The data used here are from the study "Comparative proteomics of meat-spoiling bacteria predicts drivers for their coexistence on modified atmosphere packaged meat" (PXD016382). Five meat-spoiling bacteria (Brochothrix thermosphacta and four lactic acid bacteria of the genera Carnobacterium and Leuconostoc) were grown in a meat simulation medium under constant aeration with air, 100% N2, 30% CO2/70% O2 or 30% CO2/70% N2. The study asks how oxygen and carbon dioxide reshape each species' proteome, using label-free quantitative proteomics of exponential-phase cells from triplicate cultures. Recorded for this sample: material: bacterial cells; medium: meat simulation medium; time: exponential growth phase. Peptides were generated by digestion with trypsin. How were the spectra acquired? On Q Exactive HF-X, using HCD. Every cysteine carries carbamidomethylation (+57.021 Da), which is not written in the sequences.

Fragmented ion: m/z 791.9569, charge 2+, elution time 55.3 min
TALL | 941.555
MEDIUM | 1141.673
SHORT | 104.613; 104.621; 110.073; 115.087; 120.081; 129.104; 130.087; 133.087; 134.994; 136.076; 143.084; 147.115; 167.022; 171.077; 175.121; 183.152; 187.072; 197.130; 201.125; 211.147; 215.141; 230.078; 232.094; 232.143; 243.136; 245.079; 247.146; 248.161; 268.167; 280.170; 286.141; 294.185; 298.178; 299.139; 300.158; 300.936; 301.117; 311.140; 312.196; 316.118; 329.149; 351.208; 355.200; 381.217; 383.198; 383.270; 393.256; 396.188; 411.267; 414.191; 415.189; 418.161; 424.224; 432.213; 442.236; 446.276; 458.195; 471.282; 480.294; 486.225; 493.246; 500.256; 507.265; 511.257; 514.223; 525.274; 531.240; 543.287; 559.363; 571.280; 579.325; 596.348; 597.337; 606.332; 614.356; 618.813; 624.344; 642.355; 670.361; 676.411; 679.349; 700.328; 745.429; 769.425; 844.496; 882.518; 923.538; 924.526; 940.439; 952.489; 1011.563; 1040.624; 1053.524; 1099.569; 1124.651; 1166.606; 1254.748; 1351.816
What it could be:
* SGSPITVPVGEITLGR (0.99)
Monoisotopic mass: 1581.8726 Da
Precursor error: +16.8 ppm
Intensity explained: 64%
Bond coverage: 11 of 15
Taxon: Brochothrix thermosphacta
Observed mass: 1581.899 Da
Order not shown by the fragments: S1-S3, G10-E11, T13-L14
Peak labels: y1 (175.121); internal PI-CO (183.152); internal GE (187.072); internal VP (197.130); internal TV (201.125); internal PI (211.147); internal IT (215.141); b3 (232.094); y2 (232.143); internal EI (243.136); internal SPI-H2O (280.170); internal VGE (286.141); internal PIT-H2O (294.185); internal SPI (298.178); internal GEI (300.158); b4-H2O (311.140); internal PIT (312.196); b4 (329.149); internal GSPI (355.200); internal PVGE (383.198); internal PITV (411.267); b5-H2O (424.224); b5 (442.236); y4 (446.276); y9 2+ (471.282); b6-H2O (525.274); b6 (543.287); y5 (559.363); internal PVGEIT (597.337); a7 (614.356); b7-H2O (624.344); b7 (642.355); y13 2+ (676.411); y7 (745.429); y8 (844.496); y9-H2O (923.538); y9-NH3 (924.526); y9 (941.555); y10 (1040.624); y11-NH3 (1124.651); y11 (1141.673); y12 (1254.748); y13 (1351.816)